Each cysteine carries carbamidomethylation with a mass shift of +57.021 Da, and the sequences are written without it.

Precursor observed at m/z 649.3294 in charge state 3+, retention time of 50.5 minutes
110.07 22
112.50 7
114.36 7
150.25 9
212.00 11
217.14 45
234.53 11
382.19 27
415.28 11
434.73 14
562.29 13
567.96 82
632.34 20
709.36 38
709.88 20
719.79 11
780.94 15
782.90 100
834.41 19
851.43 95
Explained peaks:
ion	m/z
immonium H	110.07
a2	217.14
b3	382.19
y14^3	567.96
y5	632.34
y12^2	709.36
y13^2	782.90
y7	834.41
y14^2	851.43
Interpretation: MIHFGRELQAMSEQLR
Assignment confidence: 0.90
Calculated monoisotopic mass: 1944.9662 Da
Mass error: +0.1 ppm
Explained intensity: 78%
Backbone bonds with an ion: 5 of 15
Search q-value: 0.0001
Protein match: Ran-binding protein 9 (RANBP9, Q96S59)
Location: 620-635
Species: Homo sapiens
Residues the ladder does not order: M1-I2, G5-Q9, A10-M11, S12-R16

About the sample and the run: Source species: Homo sapiens. Sample details: strain: HAP1; material: cells; genotype: ADO knockout, transfected with JUNB-FLAG plasmid; health: chronic myelogenous leukemia derived cell line; treatment: non-targeting control siRNA; dose: 25 nM siRNA; medium: IMDM; extract: JUNB-FLAG immunoprecipitation (Flag-Trap), Arg-C digest. Instrument used: Orbitrap Eclipse. Fragmentation used: HCD.